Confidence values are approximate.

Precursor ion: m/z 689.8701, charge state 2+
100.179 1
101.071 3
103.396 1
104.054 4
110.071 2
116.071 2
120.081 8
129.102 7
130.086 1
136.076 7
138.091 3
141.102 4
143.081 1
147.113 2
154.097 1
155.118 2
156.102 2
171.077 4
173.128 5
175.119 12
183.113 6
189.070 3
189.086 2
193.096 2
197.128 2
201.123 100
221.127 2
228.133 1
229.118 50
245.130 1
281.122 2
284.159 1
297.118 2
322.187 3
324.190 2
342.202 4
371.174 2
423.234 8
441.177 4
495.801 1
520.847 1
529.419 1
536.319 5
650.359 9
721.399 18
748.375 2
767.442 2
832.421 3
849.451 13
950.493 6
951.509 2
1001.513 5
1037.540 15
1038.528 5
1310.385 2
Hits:
  DLLSTQANLTFR	99%
Modifications: none | Elemental formula: C60H99N17O20 | Theoretical neutral mass: 1377.7252 Da | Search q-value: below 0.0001 | Source protein: Multifunctional fusion protein (secDF, A0A0B6AJ45) | Location: 106-117 | Order not fixed by the main ion series: D1-L2
Labelled peaks: immonium Q 101.071 | immonium F 120.081 | int(ST-H2O) 171.077 | y1 175.119 | int(ST) 189.086 | a2 201.123 | int(NL) 228.133 | b2 229.118 | y2 322.187 | b3-H2O 324.190 | b3 342.202 | y3 423.234 | y4 536.319 | y5 650.359 | y6 721.399 | y7-NH3 832.421 | y7 849.451 | y8 950.493 | y9 1037.540

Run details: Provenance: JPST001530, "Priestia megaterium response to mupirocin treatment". Organism(s): Priestia megaterium NBRC 15308 = ATCC 14581. Conditions of this sample: strain: NBRC 15308 (ATCC 14581). Proteolysis was carried out with trypsin. What were the spectra measured on? Q Exactive.